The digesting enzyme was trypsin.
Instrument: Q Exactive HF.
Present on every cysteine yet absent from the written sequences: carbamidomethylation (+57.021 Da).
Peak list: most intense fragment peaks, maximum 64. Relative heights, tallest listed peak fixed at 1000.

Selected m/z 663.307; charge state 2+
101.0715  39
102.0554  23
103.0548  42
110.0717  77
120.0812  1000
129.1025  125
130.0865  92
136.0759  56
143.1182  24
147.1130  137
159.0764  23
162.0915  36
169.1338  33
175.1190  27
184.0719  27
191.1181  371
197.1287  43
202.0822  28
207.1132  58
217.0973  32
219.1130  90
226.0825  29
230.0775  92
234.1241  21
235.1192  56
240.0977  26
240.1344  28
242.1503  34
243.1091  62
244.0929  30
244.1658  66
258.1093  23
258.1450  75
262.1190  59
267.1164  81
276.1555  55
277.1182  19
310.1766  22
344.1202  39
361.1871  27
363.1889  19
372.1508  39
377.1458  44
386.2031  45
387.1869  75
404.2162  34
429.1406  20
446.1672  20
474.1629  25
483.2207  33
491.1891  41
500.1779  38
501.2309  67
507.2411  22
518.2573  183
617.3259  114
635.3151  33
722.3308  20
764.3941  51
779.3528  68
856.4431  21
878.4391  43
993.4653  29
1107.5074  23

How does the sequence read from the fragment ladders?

At charge 2+, a precursor m/z of 663.307 gives a neutral mass of 1324.599 Da.

y ladder from the C-terminus, baseline water + proton = 19.018:
y1 147.1130: +128.0952 = K
y2 276.1555: +129.0425 = E
y3 404.2162: +128.0607 = Q
y4 518.2573: +114.0411 = N
y5 617.3259: +99.0686 = V
y6 764.3941: +147.0682 = F
y7 878.4391: +114.0450 = N
y8 993.4653: +115.0262 = D
y9 1107.5074: +114.0421 = N
Subtracting the last y ion from MH+: 218.10 = a gap (could be A + F, in either order)

Reading, N- to C-terminus: {218.10}NDNFVNQEK (unresolved stretches are given as masses).

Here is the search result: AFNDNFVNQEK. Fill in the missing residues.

- AF: calculated 218.106, observed 218.10
Its calculated mass is 1324.605 Da, and the precursor gives 1324.599.

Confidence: 0.99
Annotation: 101.0715: immonium Q | 102.0554: immonium E | 120.0812: immonium F | 129.1025: y1-H2O | 130.0865: y1-NH3 | 147.1130: y1 | 191.1181: a2 | 202.0822: ND-CO internal | 219.1130: b2 | 230.0775: ND internal | 234.1241: FN-CO internal | 240.0977: QE-H2O internal | 243.1091: NQ internal | 258.1093: QE internal | 258.1450: y2-H2O | 262.1190: FN internal | 276.1555: y2 | 344.1202: NDN internal | 361.1871: NFV internal | 372.1508: NQE internal | 377.1458: FND internal | 386.2031: y3-H2O | 387.1869: y3-NH3 | 404.2162: y3 | 491.1891: FNDN internal | 501.2309: y4-NH3 | 518.2573: y4 | 617.3259: y5 | 764.3941: y6 | 878.4391: y7 | 993.4653: y8 | 1107.5074: y9